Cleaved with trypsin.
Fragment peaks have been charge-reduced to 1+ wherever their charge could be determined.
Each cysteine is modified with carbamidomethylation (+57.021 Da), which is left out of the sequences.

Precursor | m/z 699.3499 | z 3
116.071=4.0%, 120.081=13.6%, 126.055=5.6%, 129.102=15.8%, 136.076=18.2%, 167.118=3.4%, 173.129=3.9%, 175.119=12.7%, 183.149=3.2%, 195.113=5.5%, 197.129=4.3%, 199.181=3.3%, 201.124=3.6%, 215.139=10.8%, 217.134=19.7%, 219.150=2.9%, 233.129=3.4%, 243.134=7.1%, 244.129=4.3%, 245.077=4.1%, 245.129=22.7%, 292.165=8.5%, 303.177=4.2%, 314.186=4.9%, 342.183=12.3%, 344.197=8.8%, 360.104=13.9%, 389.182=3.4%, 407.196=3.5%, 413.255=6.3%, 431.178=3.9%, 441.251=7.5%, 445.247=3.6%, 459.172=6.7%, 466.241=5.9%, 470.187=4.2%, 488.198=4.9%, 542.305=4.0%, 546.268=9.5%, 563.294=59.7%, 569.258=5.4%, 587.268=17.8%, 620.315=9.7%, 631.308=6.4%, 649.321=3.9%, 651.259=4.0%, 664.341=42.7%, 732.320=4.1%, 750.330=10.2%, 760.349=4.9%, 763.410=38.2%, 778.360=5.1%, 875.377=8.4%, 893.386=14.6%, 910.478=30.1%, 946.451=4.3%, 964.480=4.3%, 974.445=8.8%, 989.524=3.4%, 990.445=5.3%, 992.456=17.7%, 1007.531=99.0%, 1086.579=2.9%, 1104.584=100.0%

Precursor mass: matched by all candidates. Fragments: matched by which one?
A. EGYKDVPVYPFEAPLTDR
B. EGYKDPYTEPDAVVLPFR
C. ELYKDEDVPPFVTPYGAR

C. Compare the matched b and y ions: 1 for A, 1 for B and 14 for C.

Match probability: 0.99
Assignments: 1104.584 (y10) | 1007.531 (y9) | 563.294 (y5) | 664.341 (y6) | 763.410 (y7) | 910.478 (y8) | 245.129 (internal-PF) | 217.134 (internal-PF-CO) | 136.076 (immonium Y) | 992.456 (b8) | 893.386 (b7) | 360.104 (internal-DED) | 120.081 (immonium F) | 175.119 (y1) | 342.183 (internal-PPF) | 215.139 (a2) | 546.268 (y5-NH3) | 344.197 (internal-PFV) | 974.445 (b8-H2O) | 292.165 (internal-YK) | 875.377 (b7-H2O) | 441.251 (internal-VPPF) | 243.134 (b2) | 459.172 (internal-DEDV) | 631.308 (b5-H2O) | 466.241 (y4) | 195.113 (internal-PP) | 778.360 (b6) | 488.198 (internal-KDED) | 760.349 (b6-H2O) | 244.129 (internal-KD) | 197.129 (internal-VP) | 303.177 (y3) | 245.077 (internal-DE) | 542.305 (internal-PPFVT) | 649.321 (b5) | 173.129 (internal-VT-CO) | 201.124 (internal-VT) | 445.247 (internal-PFVT) | 407.196 (internal-YKD) | 389.182 (internal-PYGA) | 167.118 (internal-PP-CO) | 989.524 (y9-H2O) | 1086.579 (y10-H2O)